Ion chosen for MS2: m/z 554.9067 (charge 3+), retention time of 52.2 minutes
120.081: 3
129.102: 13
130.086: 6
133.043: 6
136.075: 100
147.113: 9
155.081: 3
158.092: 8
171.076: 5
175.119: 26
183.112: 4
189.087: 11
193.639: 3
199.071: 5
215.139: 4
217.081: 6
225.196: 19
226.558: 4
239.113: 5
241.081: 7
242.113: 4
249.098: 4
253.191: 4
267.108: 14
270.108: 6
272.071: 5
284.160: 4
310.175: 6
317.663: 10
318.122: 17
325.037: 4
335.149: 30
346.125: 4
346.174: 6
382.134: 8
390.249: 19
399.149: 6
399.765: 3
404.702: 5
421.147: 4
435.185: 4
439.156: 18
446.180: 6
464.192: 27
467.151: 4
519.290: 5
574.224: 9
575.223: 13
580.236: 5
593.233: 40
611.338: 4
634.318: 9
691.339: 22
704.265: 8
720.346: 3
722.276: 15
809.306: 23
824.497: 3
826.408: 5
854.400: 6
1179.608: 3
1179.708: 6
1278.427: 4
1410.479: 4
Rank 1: [Delta:H(2)C(2)]-IIHEDGYSEEEC[Carbamidomethyl]R, 0.90
Mass error: -0.5 ppm
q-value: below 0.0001
Protein: Guanine nucleotide-binding protein G(i) subunit alpha-2 (GNAI2, P04899)
Residues: 55-67
Organism: Homo sapiens
Precursor neutral mass: 1661.698 Da
Annotation: imm. C(cam) at 133.04, imm. Y at 136.08, y1-NH3 at 158.09, y1 at 175.12, internal SE-CO at 189.09, internal SE-H2O at 199.07, internal SE at 217.08, a2 at 225.20, internal HE-CO at 239.11, internal HE-H2O at 249.10, b2 at 253.19, internal HE at 267.11, b5 2+ at 317.66, y2-NH3 at 318.12, y2 at 335.15, internal SEE at 346.13, b6 2+ at 346.17, internal HED at 382.13, b3 at 390.25, internal HEDG at 439.16, y3-H2O at 446.18, y3 at 464.19, b4 at 519.29, y4-H2O at 575.22, y4 at 593.23, b5 at 634.32, b6 at 691.34, y5-H2O at 704.27, y5 at 722.28, y6 at 809.31, a7 at 826.41, b7 at 854.40

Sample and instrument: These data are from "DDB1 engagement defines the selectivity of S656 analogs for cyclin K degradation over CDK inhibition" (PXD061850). The sample is from Homo sapiens. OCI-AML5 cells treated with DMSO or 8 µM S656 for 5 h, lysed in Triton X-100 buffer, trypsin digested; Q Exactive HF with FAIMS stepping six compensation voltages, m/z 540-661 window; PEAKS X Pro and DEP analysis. Sample details: strain: OCI-AML5; material: cells. The digestion used trypsin. Spectra were recorded on Q Exactive HF using HCD fragmentation.